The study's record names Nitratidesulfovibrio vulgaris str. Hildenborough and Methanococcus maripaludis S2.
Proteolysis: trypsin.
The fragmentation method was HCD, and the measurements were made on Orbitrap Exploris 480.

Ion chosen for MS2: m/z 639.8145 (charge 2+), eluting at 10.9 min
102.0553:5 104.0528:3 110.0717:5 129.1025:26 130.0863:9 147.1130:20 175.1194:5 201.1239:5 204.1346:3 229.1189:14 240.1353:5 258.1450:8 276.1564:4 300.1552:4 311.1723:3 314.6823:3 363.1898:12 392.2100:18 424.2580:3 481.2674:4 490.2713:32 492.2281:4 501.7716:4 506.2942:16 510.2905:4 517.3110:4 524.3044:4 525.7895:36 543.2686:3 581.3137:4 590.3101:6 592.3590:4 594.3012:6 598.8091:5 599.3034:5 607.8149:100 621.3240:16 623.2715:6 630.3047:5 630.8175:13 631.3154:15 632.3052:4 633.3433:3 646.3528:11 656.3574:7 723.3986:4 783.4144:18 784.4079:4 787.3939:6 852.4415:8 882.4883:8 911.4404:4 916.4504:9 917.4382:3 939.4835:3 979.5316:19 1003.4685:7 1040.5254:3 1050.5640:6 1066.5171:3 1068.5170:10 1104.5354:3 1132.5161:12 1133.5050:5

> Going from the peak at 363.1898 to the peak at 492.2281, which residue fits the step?
Observed difference: 129.0383. Matching residue: glutamate (E). Residue mass: 129.0426.

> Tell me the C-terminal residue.
Lysine, i.e. K.

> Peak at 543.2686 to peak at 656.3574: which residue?
The difference is 113.0888, which corresponds to leucine or isoleucine (L/I), residue mass 113.0841.

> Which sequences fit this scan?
{"RAPM(ox)AIMESEK": "confident"}

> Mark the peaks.
147.1130 y1 | 276.1564 y2 | 363.1898 y3 | 492.2281 y4 | 623.2715 y5 | 543.2686 b5 | 656.3574 b6 | 787.3939 b7 | 916.4504 b8 | 1003.4685 b9 | 1132.5161 b10 | 129.1025 y1-H2O | 130.0863 y1-NH3 | 258.1450 y2-H2O | 592.3590 b6-CH4SO | 723.3986 b7-CH4SO | 852.4415 b8-CH4SO | 1068.5170 b10-CH4SO | 607.8149 prec-CH4SO^2 | 630.8175 prec-H2O^2 | 102.0553 immonium E | 104.0528 immonium M | 631.3154 prec-H2O^2 iso1

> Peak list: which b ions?
b5, b6, b7, b8, b9 and b10.

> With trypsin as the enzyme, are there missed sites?
1 altogether: after R1.

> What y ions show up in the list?
y1, y2, y3, y4 and y5.

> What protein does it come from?
Heat shock protein Hsp20 (hsp20, Q6LZE5, Methanococcus maripaludis), residues 90 to 100.